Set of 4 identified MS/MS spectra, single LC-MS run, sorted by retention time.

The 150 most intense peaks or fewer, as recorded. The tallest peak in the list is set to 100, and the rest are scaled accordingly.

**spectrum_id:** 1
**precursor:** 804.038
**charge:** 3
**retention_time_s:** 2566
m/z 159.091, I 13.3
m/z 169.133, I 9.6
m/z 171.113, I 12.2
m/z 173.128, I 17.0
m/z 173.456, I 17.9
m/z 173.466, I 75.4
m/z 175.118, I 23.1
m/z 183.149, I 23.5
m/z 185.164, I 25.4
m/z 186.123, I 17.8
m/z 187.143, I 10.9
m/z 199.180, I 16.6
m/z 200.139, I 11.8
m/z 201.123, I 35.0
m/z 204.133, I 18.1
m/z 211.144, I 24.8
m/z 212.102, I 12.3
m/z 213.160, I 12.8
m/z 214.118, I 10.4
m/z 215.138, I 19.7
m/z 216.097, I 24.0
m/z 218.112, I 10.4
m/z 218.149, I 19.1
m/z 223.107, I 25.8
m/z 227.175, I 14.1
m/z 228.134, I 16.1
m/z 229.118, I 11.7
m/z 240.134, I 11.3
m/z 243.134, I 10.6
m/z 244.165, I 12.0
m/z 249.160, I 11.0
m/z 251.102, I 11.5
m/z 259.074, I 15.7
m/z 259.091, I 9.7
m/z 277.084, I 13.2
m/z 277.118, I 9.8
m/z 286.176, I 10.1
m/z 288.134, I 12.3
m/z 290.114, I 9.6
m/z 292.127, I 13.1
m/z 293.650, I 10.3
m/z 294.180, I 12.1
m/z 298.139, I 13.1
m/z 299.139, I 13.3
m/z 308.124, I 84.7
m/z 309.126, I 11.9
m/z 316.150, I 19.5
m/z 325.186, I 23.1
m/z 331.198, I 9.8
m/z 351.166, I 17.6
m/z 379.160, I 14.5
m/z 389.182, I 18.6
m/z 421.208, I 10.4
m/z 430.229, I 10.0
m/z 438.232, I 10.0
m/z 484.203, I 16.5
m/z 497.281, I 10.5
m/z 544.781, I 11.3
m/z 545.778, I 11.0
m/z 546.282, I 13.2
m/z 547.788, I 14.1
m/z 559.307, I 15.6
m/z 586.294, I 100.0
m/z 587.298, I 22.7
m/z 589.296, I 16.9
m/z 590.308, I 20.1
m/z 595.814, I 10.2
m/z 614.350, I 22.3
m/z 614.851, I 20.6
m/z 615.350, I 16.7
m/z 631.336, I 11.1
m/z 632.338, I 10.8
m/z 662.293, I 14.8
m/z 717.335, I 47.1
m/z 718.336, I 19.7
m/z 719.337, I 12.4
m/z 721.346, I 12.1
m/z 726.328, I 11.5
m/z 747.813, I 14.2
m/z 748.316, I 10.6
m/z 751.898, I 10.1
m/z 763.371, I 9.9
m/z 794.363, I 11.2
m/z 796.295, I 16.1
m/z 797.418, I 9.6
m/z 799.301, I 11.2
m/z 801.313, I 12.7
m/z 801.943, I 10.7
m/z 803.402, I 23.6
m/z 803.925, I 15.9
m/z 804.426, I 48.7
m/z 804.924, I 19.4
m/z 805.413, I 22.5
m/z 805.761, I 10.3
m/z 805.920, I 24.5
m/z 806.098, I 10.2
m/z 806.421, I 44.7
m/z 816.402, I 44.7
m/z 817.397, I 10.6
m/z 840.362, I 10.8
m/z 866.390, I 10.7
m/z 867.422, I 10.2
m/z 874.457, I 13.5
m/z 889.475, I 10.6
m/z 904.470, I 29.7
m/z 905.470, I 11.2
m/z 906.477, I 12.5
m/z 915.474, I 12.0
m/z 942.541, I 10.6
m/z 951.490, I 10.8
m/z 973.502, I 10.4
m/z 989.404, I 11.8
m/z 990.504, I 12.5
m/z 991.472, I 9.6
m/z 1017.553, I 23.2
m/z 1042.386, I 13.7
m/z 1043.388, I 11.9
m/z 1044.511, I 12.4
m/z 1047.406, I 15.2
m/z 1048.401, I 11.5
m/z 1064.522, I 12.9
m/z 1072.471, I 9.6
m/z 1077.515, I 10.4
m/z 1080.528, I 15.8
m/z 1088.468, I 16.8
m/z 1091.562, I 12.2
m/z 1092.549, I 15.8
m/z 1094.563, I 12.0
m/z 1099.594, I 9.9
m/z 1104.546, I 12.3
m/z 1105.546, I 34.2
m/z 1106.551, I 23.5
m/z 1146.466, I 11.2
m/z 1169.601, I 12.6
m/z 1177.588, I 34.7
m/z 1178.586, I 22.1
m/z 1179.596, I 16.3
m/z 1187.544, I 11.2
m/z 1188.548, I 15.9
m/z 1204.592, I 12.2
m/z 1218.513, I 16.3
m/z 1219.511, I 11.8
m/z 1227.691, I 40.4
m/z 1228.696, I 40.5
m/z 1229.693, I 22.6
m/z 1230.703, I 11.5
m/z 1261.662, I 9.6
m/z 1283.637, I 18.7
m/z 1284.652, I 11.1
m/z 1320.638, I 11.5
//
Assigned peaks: 175.118 (y1+), 586.294 (y5+), 293.650 (y5++), 717.335 (y6+), 816.402 (y7+), 915.474 (y8+), 1044.511 (y9+), 1320.638 (y11+), 216.097 (b2+), 1218.513 (b10+), 747.813 (b12++), 587.298 (y5+ 13C), 718.336 (y6+ 13C), 719.337 (y6+ 13C2), 748.316 (b12++ 13C), 1219.511 (b10+ 13C)
Peptide candidates:
* NTEETQEKEEFEVVMPEANR selected as M+1, probability 90%
Modifications: none
Monoisotopic mass: 2408.0802 Da
Share of listed intensity explained: 15%
Backbone bonds with an ion: 9 of 19
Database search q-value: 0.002
Precursor neutral mass: 2409.092 Da (M+1 peak)

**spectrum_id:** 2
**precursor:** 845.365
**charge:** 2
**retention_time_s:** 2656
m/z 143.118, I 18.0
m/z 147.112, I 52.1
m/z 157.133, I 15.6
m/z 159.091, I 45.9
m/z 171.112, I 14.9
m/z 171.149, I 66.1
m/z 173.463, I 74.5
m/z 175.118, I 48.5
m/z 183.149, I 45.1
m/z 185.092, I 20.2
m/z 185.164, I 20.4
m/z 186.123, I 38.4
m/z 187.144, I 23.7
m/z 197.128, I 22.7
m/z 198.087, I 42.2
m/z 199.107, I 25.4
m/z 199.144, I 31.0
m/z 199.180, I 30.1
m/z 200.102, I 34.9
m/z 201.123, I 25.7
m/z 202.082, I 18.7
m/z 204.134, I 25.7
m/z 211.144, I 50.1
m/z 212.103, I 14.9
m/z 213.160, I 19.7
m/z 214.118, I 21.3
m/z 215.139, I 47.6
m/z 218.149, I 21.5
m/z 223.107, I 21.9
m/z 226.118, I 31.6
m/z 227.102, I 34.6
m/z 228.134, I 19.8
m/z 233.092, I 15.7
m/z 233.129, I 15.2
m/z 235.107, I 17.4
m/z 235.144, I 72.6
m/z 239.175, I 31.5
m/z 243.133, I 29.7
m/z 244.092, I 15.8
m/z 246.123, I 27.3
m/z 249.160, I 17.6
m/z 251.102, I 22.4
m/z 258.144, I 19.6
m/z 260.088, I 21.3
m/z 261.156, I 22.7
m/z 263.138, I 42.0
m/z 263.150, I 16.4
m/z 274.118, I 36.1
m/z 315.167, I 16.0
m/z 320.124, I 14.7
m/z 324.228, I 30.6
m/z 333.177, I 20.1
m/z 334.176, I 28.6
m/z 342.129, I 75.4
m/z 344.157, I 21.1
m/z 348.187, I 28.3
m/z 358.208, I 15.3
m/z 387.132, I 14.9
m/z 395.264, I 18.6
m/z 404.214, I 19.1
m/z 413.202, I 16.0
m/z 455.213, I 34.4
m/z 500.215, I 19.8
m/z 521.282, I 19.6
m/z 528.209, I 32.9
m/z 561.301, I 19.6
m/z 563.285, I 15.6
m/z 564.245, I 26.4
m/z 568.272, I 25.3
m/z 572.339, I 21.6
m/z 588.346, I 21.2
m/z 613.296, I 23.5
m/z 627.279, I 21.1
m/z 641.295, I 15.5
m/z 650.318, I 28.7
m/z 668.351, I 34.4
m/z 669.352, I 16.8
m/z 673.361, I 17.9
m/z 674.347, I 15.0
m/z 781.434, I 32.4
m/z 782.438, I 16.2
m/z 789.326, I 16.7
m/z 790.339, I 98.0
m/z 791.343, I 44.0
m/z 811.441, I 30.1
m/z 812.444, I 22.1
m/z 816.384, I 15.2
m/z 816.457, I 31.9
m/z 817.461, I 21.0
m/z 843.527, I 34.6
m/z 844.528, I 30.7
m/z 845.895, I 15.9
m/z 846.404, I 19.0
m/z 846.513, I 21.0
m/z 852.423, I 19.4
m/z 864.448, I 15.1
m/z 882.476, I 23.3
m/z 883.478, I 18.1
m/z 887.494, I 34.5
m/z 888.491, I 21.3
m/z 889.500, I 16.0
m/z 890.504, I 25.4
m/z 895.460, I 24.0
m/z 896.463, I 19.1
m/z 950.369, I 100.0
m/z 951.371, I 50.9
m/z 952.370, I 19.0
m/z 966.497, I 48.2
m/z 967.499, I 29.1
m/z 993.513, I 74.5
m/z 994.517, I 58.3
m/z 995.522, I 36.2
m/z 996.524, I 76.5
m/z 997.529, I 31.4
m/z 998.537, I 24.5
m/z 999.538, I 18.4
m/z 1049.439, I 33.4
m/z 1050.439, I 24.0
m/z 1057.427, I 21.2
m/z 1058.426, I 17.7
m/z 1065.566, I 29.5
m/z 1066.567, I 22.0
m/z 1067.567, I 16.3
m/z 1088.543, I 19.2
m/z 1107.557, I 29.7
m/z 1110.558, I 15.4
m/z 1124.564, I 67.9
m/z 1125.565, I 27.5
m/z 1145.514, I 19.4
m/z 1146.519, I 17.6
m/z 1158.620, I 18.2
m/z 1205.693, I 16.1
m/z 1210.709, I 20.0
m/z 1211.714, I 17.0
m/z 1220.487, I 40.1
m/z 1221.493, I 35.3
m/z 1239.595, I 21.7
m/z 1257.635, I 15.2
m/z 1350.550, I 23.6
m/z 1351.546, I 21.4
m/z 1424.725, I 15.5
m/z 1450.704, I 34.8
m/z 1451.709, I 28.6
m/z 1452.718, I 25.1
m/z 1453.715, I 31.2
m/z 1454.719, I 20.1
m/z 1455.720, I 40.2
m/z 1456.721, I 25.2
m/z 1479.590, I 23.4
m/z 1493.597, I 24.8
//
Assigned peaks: 147.112 (y1+), 204.134 (y2+), 333.177 (y3+), 404.214 (y4+), 564.245 (y5+), 790.339 (y7+), 950.369 (y8+), 1049.439 (y9+), 1350.550 (y11+), 1479.590 (y12+), 211.144 (b2+), 455.213 (b4+), 641.295 (b5+), 186.123 (y2-H2O+), 315.167 (y3-H2O+), 183.149 (a2+), 613.296 (a5+), 159.091 (imm. W), 791.343 (y7+ 13C), 951.371 (y8+ 13C), 952.370 (y8+ 13C2), 1050.439 (y9+ 13C), 1351.546 (y11+ 13C)
Peptide candidates:
* LPQ[Deamidated]DWVC[Carbamidomethyl]PEC[Carbamidomethyl]AEGK, probability 99%
Modifications: deamidation on Q3, carbamidomethylation on C7 and carbamidomethylation on C10
Monoisotopic mass: 1688.7174 Da
Share of listed intensity explained: 20%
Backbone bonds with an ion: 11 of 13
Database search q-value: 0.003
Precursor neutral mass: 1688.715 Da

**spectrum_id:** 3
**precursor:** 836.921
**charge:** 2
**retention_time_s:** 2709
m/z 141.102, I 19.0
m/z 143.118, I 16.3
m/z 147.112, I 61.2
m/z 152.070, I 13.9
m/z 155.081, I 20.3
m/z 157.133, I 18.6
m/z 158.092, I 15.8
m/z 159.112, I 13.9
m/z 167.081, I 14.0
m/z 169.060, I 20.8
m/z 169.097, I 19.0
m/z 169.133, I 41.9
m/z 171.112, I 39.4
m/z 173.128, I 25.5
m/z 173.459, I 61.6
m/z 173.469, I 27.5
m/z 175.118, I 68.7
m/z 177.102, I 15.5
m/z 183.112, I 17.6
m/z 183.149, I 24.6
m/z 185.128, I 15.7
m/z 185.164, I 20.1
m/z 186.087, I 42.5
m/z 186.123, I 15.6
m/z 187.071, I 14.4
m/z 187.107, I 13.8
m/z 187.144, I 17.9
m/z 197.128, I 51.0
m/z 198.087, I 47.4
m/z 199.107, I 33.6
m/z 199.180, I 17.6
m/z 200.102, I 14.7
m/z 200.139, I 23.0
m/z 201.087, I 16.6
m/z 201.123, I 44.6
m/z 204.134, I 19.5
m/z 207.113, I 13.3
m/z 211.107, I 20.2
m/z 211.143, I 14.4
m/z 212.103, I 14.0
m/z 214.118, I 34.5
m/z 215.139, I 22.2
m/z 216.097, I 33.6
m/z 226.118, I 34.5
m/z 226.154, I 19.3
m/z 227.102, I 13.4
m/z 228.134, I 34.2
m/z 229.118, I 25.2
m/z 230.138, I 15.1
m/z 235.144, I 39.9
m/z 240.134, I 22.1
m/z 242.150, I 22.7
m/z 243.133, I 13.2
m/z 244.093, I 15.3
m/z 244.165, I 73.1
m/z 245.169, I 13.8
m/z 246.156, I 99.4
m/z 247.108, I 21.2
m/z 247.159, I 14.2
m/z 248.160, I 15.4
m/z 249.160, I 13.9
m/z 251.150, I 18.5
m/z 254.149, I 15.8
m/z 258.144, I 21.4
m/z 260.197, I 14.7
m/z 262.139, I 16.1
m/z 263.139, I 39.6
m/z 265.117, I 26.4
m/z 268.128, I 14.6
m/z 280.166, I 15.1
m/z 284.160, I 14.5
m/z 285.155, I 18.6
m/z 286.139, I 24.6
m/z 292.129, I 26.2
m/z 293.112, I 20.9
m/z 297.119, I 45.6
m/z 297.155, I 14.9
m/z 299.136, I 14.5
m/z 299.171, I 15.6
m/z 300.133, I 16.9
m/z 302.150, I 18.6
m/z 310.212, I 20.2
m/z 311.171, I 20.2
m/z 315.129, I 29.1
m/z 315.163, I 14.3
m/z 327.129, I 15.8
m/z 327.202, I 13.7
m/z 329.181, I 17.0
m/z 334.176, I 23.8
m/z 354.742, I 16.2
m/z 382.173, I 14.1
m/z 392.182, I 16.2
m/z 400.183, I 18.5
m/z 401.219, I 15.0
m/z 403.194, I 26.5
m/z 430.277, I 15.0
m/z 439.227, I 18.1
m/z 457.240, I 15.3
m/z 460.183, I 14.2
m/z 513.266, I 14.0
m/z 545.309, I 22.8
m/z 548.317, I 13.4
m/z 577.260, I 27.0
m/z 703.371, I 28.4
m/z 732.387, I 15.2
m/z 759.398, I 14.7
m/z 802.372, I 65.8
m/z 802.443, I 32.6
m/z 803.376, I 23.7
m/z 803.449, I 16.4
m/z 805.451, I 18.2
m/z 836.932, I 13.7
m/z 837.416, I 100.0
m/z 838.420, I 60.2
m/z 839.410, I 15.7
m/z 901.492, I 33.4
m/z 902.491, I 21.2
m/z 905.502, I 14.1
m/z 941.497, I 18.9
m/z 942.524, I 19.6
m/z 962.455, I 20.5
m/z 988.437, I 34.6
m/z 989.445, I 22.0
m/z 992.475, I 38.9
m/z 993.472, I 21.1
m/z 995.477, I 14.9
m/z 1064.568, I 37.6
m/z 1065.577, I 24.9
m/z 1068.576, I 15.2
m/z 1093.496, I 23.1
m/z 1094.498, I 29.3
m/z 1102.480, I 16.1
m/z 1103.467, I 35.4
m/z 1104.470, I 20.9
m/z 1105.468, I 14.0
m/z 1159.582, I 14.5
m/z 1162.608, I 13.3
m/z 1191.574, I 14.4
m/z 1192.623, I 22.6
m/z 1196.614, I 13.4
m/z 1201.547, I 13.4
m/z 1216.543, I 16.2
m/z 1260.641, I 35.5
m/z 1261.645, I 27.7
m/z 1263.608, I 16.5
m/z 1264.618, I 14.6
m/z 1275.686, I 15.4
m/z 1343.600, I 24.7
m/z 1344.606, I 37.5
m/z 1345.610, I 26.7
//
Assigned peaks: 175.118 (y1+), 246.156 (y2+), 430.277 (y4+), 545.309 (y5+), 703.371 (y7+), 802.443 (y8+), 901.492 (y9+), 1064.568 (y10+), 1192.623 (y11+), 187.071 (b2+), 315.129 (b3+), 158.092 (y1-NH3+), 169.060 (b2-H2O+), 297.119 (b3-H2O+), 460.183 (b4-H2O+), 247.159 (y2+ 13C), 803.449 (y8+ 13C), 902.491 (y9+ 13C), 1065.577 (y10+ 13C)
Peptide candidates:
* EGQYQYVVASDLAAR selected as M+3, probability 99%
Modifications: none
Monoisotopic mass: 1668.8107 Da
Share of listed intensity explained: 16%
Backbone bonds with an ion: 11 of 14
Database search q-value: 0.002
Precursor neutral mass: 1671.827 Da (M+3 peak)

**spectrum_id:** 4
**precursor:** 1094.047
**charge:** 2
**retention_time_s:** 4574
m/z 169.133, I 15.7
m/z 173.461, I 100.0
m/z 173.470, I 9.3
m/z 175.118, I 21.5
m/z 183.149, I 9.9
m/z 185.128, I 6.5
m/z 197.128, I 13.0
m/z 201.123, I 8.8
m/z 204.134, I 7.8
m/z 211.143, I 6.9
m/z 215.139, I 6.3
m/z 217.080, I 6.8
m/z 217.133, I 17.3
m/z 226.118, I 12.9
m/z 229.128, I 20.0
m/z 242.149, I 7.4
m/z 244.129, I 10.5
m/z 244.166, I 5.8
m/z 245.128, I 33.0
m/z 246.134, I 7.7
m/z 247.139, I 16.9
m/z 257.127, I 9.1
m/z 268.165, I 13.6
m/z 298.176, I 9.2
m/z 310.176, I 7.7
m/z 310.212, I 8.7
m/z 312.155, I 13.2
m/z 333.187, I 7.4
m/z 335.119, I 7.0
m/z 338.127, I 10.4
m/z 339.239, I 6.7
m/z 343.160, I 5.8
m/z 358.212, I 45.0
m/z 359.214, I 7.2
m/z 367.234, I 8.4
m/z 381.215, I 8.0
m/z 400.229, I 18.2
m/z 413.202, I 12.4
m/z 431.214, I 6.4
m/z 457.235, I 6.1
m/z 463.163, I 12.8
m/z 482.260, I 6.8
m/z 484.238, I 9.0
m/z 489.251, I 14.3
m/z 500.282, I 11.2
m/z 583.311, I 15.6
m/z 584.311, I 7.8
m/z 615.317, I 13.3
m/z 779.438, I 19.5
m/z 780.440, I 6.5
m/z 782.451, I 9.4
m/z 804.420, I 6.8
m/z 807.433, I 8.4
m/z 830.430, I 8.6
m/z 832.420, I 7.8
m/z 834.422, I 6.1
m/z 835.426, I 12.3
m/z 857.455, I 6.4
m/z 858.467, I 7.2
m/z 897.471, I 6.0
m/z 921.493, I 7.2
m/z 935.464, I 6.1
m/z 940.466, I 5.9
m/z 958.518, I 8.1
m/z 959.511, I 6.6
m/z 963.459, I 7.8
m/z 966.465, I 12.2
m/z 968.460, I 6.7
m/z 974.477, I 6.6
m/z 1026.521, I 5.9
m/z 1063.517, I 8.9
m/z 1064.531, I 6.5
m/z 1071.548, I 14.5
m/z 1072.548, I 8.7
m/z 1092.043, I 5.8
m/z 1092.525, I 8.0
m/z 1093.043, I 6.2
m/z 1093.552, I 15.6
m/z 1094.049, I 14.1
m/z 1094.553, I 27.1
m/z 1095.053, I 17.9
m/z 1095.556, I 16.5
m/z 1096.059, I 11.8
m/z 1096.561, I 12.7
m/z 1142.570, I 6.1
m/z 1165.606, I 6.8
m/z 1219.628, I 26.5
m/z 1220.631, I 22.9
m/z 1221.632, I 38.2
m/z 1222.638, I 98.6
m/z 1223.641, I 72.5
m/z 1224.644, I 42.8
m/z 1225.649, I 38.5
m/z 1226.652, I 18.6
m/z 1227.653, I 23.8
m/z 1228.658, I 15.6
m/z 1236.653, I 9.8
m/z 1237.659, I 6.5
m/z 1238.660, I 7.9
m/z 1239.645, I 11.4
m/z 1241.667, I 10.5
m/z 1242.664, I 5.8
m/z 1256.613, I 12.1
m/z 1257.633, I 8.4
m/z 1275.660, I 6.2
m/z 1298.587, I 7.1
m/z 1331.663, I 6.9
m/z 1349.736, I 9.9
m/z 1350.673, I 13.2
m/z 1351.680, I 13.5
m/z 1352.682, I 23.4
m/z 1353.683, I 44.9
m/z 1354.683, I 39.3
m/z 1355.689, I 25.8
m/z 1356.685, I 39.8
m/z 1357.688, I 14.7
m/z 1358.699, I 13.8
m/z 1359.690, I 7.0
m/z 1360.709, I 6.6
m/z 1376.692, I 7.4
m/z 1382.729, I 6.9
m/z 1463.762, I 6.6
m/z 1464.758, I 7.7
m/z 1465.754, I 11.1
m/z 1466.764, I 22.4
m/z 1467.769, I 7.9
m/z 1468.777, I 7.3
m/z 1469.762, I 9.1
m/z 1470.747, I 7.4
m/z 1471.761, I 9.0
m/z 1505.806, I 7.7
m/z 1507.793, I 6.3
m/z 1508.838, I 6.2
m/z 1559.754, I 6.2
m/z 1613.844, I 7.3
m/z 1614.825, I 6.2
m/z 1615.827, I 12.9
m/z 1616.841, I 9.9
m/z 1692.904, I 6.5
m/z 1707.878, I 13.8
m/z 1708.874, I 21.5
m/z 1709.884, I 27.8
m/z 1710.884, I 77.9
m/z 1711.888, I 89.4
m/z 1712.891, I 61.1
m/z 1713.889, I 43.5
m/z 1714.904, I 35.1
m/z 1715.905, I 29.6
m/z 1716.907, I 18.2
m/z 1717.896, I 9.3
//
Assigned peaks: 310.176 (y2+), 381.215 (y3+), 482.260 (y4+), 583.311 (y5+), 1071.548 (y10+), 1142.570 (y11+), 1256.613 (y12+), 217.080 (b2+), 431.214 (b4+), 835.426 (y8-H2O+), 1026.521 (y20-H2O++), 312.155 (b3-H2O+), 413.202 (b4-H2O+), 484.238 (b5-H2O+), 1093.043 (precursor++), 584.311 (y5+ 13C), 1072.548 (y10+ 13C), 1093.552 (precursor++ 13C), 1094.049 (precursor++ 13C2), 1094.553 (precursor++ 13C3)
Peptide candidates:
* DTLTAQDLANAFANGVTTAYK selected as M+2, probability 90%
Modifications: none
Monoisotopic mass: 2184.0699 Da
Share of listed intensity explained: 9%
Backbone bonds with an ion: 9 of 20
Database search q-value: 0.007
Precursor neutral mass: 2186.079 Da (M+2 peak)

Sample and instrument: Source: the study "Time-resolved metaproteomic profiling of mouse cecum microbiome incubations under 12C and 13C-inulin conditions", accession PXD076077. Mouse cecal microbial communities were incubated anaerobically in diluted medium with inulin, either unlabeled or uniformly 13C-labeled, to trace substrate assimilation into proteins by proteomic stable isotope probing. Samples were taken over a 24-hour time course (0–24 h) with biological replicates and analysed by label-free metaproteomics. Digestion protease: trypsin. Which instrument and fragmentation? Orbitrap Fusion and HCD.